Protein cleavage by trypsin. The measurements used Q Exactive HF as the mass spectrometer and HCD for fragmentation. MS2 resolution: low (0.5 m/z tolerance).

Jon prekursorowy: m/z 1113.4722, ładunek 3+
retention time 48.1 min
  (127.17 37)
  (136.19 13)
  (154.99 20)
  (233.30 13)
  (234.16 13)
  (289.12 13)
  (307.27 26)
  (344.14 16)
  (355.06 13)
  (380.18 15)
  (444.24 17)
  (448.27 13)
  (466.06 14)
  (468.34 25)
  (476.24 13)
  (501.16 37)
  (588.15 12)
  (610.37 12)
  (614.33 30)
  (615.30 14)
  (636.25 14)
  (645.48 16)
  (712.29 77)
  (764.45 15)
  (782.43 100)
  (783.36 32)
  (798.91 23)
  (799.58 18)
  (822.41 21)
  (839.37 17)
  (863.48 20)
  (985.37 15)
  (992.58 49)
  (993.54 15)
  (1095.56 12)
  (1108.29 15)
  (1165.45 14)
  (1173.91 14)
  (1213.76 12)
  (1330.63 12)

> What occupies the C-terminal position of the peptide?
Lysine, i.e. K.

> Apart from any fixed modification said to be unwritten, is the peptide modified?
Yes: carbamidomethylation on C28.

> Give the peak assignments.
[(782.43, "y7"), (992.58, "y9"), (127.17, "a2"), (501.16, "y4"), (783.36, "y7 isotope"), (614.33, "y5"), (307.27, "y2"), (822.41, "b8-NH3"), (154.99, "b2"), (863.48, "b15++"), (444.24, "y3"), (839.37, "b8"), (645.48, "b6"), (764.45, "y7-H2O"), (380.18, "b4"), (993.54, "y9 isotope"), (1173.91, "b20++"), (615.30, "y5 isotope"), (234.16, "b3-H2O"), (289.12, "y2-H2O"), (448.27, "y8++"), (610.37, "b11++")]

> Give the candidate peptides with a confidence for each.
GPPQQHGHHNEFDDEFEDDDPLPAIGHC(cam)K (0.99)